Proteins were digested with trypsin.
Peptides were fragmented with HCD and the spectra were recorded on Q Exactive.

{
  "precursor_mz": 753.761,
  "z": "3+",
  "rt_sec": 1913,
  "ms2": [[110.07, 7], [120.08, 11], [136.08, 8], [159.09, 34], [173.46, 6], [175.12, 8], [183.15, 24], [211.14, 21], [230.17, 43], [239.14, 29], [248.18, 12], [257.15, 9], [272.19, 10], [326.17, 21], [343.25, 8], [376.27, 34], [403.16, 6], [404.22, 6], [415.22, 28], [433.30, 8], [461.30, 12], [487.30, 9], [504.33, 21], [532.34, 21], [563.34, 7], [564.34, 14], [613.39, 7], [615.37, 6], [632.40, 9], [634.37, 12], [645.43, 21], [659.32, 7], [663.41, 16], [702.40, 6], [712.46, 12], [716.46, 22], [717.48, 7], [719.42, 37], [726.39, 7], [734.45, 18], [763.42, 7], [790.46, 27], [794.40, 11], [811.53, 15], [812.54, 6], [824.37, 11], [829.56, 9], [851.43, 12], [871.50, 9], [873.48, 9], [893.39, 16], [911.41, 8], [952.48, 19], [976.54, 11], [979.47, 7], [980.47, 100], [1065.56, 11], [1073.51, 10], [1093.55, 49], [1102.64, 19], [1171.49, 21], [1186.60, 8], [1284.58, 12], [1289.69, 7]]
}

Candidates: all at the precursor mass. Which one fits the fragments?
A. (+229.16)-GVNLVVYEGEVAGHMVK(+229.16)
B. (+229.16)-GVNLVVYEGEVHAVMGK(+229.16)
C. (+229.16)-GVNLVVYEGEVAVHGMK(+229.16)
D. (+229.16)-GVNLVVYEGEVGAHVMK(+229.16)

Answer: B ((+229.16)-GVNLVVYEGEVHAVMGK(+229.16)). Ion types: b and y; matched: 6 for A, 11 for B, 7 for C and 6 for D.

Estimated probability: 90%
Assigned peaks: 376.27 -> y1, 433.30 -> y2, 564.34 -> y3, 663.41 -> y4, 734.45 -> y5, 871.50 -> y6, 613.39 -> b4, 712.46 -> b5, 811.53 -> b6, 1289.69 -> b10, 763.42 -> b12^2, 110.07 -> imm. H, 136.08 -> imm. Y, 230.17 -> tag ion